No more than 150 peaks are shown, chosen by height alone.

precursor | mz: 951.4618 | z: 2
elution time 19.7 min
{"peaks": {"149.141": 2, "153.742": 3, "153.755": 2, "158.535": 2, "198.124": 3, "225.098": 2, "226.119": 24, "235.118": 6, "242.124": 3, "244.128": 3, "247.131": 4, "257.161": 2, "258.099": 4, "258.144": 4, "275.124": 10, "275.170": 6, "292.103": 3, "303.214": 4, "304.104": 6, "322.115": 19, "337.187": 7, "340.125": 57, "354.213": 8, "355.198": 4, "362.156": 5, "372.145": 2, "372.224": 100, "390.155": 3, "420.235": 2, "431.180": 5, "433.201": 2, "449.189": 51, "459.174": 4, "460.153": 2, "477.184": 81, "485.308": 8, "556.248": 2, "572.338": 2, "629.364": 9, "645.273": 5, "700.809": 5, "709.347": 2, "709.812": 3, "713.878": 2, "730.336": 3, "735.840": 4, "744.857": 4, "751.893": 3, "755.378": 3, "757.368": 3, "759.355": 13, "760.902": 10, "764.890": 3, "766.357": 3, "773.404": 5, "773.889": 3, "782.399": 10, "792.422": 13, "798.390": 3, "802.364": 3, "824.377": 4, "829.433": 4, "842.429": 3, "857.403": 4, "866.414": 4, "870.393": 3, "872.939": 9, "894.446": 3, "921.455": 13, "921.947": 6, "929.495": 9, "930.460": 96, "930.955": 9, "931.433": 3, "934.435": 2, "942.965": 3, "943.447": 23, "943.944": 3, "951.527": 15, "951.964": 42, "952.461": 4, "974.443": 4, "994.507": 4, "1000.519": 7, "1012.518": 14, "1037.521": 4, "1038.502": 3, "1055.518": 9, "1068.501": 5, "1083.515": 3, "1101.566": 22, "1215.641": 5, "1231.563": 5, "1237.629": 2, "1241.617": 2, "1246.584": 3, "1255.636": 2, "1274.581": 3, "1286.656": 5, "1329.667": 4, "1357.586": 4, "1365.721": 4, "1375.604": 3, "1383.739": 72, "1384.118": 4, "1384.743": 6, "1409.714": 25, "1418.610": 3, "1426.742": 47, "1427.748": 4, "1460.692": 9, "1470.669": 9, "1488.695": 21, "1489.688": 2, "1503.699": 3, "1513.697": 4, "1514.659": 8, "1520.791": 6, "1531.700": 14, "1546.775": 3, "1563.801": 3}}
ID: DSHHPARTAHYGSLPQK
Confidence: 0.90
Modifications: none
Molecular formula: C82H124N28O25
Calculated mass: 1900.9292 Da
Precursor error: -10.6 ppm
Backbone bonds with an ion: 11 of 16
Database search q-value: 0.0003
Species: Homo sapiens
Order not shown by the fragments: D1-H3, P5-A6, A9-H10, Q16-K17
Explained peaks: 257.161 is y2-18, 258.144 is y2-17, 275.170 is y2, 322.115 is b3-18, 340.125 is b3, 354.213 is y3-18, 355.198 is y3-17, 362.156 is int(SHH), 372.224 is y3, 449.189 is a4, 459.174 is b4-18, 477.184 is b4, 485.308 is y4, 572.338 is y5, 629.364 is y6, 645.273 is b6, 700.809 is b13-17^2, 773.404 is y14-17^2, 792.422 is y7, 942.965 is precursor-17^2, 1000.519 is y9, 1101.566 is y10, 1513.697 is b14-17

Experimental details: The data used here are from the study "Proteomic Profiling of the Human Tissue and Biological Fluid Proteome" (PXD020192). This sample is of Homo sapiens origin. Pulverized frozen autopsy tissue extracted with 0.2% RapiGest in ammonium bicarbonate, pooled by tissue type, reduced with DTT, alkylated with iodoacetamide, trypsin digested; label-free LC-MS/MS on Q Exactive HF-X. Sample conditions: material: medulla oblongata; clinical group: normal. Peptides were generated by digestion with trypsin. Fragmentation method: HCD.